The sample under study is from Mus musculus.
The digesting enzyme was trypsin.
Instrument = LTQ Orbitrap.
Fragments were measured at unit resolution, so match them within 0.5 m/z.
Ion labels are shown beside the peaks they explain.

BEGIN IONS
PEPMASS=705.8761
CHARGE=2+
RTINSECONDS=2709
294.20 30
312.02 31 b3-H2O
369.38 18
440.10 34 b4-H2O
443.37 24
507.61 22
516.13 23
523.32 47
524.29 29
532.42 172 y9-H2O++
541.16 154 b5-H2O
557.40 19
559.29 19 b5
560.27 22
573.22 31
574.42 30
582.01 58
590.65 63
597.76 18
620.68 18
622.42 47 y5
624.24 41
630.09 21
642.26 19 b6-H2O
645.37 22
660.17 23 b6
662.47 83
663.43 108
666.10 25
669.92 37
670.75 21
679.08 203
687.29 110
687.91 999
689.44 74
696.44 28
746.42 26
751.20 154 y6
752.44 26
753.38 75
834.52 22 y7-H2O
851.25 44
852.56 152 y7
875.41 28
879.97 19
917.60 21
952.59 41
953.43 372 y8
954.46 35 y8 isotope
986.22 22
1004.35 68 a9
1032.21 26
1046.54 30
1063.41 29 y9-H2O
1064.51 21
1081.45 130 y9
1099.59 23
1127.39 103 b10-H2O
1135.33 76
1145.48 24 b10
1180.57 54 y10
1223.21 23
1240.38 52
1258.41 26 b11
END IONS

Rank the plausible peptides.
* ETVQTTEDQILK(+6.02) (high)

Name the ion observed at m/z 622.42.
m/z 622.42 = y5; the last 5 residues (DQILK), charge 1+.